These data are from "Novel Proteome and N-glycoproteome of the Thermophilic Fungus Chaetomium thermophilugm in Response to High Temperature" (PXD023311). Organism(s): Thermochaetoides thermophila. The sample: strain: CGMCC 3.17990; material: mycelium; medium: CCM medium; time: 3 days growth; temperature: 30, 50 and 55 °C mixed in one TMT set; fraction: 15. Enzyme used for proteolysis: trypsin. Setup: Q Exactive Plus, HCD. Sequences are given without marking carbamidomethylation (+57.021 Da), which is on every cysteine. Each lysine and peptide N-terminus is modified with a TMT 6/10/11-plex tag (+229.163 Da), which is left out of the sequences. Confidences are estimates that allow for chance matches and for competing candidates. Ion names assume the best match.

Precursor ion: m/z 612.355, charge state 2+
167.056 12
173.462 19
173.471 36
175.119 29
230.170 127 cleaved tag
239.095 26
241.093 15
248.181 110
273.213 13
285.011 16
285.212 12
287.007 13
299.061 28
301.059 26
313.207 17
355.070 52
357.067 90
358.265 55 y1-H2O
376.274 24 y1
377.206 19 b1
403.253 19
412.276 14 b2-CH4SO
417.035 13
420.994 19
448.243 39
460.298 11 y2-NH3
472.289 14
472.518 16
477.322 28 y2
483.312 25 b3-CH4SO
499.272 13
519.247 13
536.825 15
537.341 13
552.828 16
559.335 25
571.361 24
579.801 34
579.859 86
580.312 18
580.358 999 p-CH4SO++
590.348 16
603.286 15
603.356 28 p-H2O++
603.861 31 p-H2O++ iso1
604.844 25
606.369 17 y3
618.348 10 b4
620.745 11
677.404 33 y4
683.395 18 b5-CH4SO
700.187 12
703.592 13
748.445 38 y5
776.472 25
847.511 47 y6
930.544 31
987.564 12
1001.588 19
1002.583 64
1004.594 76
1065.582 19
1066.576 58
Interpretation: M(ox)VAAETK
Match confidence: 90%
Modified residues: oxidation on M1
Intensity explained: 54%
Cleavages seen: 6 of 6
Source protein: Protein MLP1 homolog (MLP1, G0SA56)
Location: 1733-1739
Neutral mass: 1222.695 Da
Residues the ladder does not order: none